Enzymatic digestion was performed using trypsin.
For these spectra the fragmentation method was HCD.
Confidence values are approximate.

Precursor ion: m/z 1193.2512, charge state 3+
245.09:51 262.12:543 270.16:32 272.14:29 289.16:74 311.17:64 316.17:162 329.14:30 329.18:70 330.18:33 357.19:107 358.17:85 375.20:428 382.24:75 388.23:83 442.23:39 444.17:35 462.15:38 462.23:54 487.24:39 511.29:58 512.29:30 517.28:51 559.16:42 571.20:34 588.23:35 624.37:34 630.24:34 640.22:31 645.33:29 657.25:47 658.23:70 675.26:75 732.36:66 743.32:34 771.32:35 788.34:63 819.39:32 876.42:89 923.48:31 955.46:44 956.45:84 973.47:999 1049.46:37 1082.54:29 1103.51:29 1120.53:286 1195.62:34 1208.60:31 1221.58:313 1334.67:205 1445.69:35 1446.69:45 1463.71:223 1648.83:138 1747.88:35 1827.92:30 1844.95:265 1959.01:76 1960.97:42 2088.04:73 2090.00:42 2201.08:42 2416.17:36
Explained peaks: 245.09 b2-NH3, 262.12 b2, 272.14 y2-NH3, 289.16 y2, 311.17 int NPV, 329.14 int DNV, 329.18 int ISQ, 357.19 b3-H2O, 358.17 b3-NH3, 375.20 b3, 382.24 int PVK[Carbamidomethyl], 388.23 y3, 442.23 int DNVI, 444.17 int DDNV, 462.23 b4, 487.24 y9 2+, 517.28 y4, 624.37 int PVK[Carbamidomethyl]EL, 645.33 y5, 732.36 y6, 819.39 y7, 876.42 y8, 955.46 y9-H2O, 956.45 y9-NH3, 973.47 y9, 1103.51 y10-NH3, 1120.53 y10, 1208.60 y21 2+, 1221.58 y11, 1334.67 y12, 1445.69 y13-H2O, 1446.69 y13-NH3, 1463.71 y13, 1648.83 y14, 1747.88 y15, 1827.92 y16-NH3, 1844.95 y16, 2088.04 y18
Candidate sequences:
- NFLSGSDDNVISQIENPVK[Carbamidomethyl]ELTFPGSSQEVNR | very likely
Theoretical neutral mass: 3576.7332 Da
Explained intensity: 80%
Bond coverage: 20 of 31
Neutral mass: 3576.732 Da